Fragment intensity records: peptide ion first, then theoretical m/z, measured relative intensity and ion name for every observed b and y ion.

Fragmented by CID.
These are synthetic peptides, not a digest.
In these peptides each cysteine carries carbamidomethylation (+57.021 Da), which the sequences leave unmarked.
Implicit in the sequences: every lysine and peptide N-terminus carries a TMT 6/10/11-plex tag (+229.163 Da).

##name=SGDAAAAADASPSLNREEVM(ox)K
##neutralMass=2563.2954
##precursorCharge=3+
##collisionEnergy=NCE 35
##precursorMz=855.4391
489.251 = 56 b3
631.325 = 11 b5
702.362 = 11 b6
803.427 = 100 y12^2
844.436 = 11 b8
959.463 = 78 b9
967.496 = 11 y16^2
971.969 = 22 b18^2
1038.533 = 56 y18^2

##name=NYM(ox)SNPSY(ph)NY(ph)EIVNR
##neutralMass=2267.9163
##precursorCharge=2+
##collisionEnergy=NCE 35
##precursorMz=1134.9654
344.213 = 25 b1
388.230 = 17 y3
494.218 = 9 y7^2
501.314 = 24 y4
507.276 = 16 b2
615.733 = 5 y8^2
630.357 = 20 y5
654.312 = 28 b3
659.249 = 11 y9^2
707.776 = 9 y10^2
741.344 = 27 b4
764.797 = 28 y11^2
808.313 = 9 y12^2
855.387 = 100 b5
873.387 = 34 y6
881.831 = 7 y13^2
952.440 = 9 b6
963.362 = 16 y14^2
987.430 = 20 y7
1039.472 = 27 b7
1230.459 = 17 y8
1282.501 = 8 b8
1317.491 = 42 y9
1396.544 = 13 b9
1414.544 = 52 y10
1528.587 = 14 y11
1615.619 = 18 y12
1639.574 = 5 b10
1762.654 = 6 y13
1768.616 = 5 b11
1881.701 = 2 b12
1925.718 = 8 y14
1980.769 = 4 b13

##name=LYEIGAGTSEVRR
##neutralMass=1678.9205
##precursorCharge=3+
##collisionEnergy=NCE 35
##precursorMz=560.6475
175.119 = 14 y1
215.648 = 22 y3^2
280.169 = 1 y4^2
323.685 = 6 y5^2
331.220 = 2 y2
343.254 = 12 b1
430.288 = 11 y3
438.238 = 10 y8^2
466.749 = 15 y9^2
506.318 = 15 b2
523.291 = 98 y10^2
587.812 = 5 y11^2
635.360 = 100 b3
646.363 = 11 y5
669.344 = 29 y12^2
747.411 = 5 y6
748.444 = 25 b4
753.412 = 76 b12^2
804.432 = 9 y7
805.466 = 39 b5
875.469 = 2 y8
876.503 = 16 b6
932.491 = 2 y9
933.524 = 12 b7
1034.572 = 2 b8
1250.647 = 8 b10
1349.715 = 1 b11